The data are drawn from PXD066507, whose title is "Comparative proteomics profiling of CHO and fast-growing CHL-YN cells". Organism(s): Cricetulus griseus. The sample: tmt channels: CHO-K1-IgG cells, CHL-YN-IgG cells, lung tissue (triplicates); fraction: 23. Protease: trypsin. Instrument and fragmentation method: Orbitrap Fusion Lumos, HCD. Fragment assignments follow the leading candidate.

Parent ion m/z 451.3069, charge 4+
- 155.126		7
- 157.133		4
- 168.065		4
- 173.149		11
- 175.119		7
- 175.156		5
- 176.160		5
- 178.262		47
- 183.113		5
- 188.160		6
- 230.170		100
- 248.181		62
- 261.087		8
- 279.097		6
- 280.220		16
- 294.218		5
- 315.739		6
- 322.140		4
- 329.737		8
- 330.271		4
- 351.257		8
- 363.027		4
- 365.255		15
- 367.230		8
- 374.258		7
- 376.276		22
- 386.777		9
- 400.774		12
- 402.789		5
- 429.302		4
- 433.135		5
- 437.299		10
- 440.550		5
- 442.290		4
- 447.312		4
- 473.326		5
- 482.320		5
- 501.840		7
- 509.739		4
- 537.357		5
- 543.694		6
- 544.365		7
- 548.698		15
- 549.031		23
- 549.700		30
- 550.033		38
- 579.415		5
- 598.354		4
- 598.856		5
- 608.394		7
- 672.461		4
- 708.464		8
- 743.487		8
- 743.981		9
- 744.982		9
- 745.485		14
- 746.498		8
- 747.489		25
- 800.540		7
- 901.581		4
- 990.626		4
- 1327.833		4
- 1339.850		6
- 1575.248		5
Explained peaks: y1 +K[TMT6plex] at 376.28, y3²⁺ +AK[TMT6plex] at 402.79, y5²⁺ +TP at 501.84, y6²⁺ +A at 537.36, y8²⁺ +AA at 608.39, b1²⁺ +[TMT6plex]-K[TMT6plex] at 294.22, b2²⁺ +A at 329.74, b3²⁺ +A at 365.26, b4 +A at 800.54, b4²⁺ at 400.77, b5 +T at 901.58, b5-H2O²⁺ at 442.29, cleaved tag at 230.17
Peptide candidates:
#1 [TMT6plex]-K[TMT6plex]AAATPAK[TMT6plex]K[TMT6plex] | 85%
#2 other | 15%
Molecular formula: C71[13C]16H152N16[15N]4O19
Monoisotopic mass: 1801.1961 Da
Error: +1.3 ppm
Explained intensity: 28%
Bond coverage: 7 of 8
Neutral mass: 1801.198 Da
Residues the ladder does not order: A7-K8